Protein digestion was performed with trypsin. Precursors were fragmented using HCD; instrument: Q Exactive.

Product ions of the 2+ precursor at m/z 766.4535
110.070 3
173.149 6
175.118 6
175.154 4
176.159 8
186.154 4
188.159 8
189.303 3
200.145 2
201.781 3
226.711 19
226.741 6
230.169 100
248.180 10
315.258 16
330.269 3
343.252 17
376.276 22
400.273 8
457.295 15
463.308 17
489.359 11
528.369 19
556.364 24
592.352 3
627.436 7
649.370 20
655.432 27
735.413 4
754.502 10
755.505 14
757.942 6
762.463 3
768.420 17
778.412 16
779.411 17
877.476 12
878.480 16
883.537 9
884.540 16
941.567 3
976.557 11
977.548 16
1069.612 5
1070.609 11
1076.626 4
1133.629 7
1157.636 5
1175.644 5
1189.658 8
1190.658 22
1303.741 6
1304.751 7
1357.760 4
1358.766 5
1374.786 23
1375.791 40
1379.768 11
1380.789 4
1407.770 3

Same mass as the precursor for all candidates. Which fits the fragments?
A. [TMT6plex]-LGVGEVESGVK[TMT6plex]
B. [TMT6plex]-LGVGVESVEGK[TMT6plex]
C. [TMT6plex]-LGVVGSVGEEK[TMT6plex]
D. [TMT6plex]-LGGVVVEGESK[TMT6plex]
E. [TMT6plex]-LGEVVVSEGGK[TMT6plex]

D ([TMT6plex]-LGGVVVEGESK[TMT6plex]). How many b and y ions match? 6 for A, 8 for B, 6 for C, 16 for D and 4 for E.

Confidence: 0.99
Annotation: 376.276 = y1, 463.308 = y2, 592.352 = y3, 649.370 = y4, 778.412 = y5, 877.476 = y6, 976.557 = y7, 1189.658 = y10, 343.252 = b1, 400.273 = b2, 457.295 = b3, 556.364 = b4, 655.432 = b5, 754.502 = b6, 883.537 = b7, 1069.612 = b9, 315.258 = a1, 528.369 = a4, 627.436 = a5, 757.942 = precursor-NH3 2+, 230.169 = intact tag